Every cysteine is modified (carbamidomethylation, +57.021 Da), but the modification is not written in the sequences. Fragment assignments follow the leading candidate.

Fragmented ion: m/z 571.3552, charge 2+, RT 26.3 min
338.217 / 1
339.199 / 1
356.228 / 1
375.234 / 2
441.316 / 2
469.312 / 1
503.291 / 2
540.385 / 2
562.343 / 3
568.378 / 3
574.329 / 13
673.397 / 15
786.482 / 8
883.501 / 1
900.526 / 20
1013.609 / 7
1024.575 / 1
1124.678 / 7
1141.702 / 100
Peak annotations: 338.217 b(3)-H2O | 339.199 b(3)-NH3 | 356.228 b(3) | 375.234 y(3) | 441.316 a(4) | 469.312 b(4) | 503.291 y(4) | 540.385 a(5) | 568.378 b(5) | 574.329 y(5) | 673.397 y(6) | 786.482 y(7) | 883.501 y(8)-NH3 | 900.526 y(8) | 1013.609 y(9) | 1141.702 precursor
Ranking:
* KLNLVAQSIR, probability 99%
PTMs: none; Elemental formula: C50H92N16O14; Theoretical neutral mass: 1140.6979 Da; Error: -1.8 ppm; Bonds covered: 7 of 9; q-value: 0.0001; Protein match: Large ribosomal subunit protein uL22 (rplV, Q9A8U8); Observed mass: 1140.696 Da; Residues whose order the peaks leave open: S8-R10

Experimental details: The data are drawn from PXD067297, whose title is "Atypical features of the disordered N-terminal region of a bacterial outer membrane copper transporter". The sample material stems from Caulobacter vibrioides NA1000. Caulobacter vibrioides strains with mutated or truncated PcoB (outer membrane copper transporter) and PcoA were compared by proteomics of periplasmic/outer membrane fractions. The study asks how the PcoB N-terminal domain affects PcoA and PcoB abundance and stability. Sample conditions: strain: NA1000; medium: PYE. Proteins were proteolysed with trypsin. Spectra from timsTOF Pro.